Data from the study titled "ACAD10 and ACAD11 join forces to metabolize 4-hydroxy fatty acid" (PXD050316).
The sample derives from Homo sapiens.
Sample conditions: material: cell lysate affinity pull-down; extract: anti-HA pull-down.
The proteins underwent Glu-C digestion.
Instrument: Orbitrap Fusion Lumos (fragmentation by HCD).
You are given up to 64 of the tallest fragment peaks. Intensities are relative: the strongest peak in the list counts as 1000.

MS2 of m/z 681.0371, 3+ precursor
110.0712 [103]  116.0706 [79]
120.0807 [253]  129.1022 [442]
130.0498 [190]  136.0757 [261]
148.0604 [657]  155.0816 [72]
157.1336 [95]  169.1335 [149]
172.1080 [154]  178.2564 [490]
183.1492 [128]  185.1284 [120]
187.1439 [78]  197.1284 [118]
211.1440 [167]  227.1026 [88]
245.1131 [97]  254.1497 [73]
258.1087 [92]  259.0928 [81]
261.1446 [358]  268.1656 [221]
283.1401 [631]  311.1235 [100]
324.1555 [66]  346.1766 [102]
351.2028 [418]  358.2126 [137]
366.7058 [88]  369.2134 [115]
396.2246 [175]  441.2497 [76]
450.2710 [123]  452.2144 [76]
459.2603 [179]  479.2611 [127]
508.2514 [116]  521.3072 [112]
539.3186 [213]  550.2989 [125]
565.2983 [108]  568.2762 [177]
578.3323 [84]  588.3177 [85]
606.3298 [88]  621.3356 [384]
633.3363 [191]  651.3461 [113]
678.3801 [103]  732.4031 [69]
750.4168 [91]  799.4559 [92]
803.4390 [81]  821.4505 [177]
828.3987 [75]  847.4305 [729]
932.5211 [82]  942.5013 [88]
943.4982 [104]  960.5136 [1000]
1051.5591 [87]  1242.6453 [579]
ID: LPGQPGAPELPGQPVATVALE, confident
PTMs: none
Precursor mass error: +0.2 ppm
Bond coverage: 10 of 20
From protein: Protein SON (SON, P18583)
Protein positions: 632-652
Organism: Homo sapiens
Observed mass: 2040.089 Da
Residues the ladder does not order: L1-P2, P5-G6, P8-E9, P11-Q13, P14-A19
Peaks accounted for:
ion	m/z
y1-H2O	130.0498
y1	148.0604
internal PG	155.0816
internal AL-CO	157.1336
internal PV-CO	169.1335
a2	183.1492
internal AL	185.1284
internal PV	197.1284
b2	211.1440
internal PE	227.1026
y2	261.1446
b3	268.1656
internal PGQ	283.1401
internal PVAT	369.2134
b4	396.2246
internal PGAPE	452.2144
internal PGQPV	479.2611
internal PGQPGA	508.2514
internal PVATVA	539.3186
b6	550.2989
internal PGAPEL	565.2983
b7	621.3356
y8	799.4559
b9	847.4305
a10	932.5211
b10-H2O	942.5013
b10-H2O isotope	943.4982
b10	960.5136
b13	1242.6453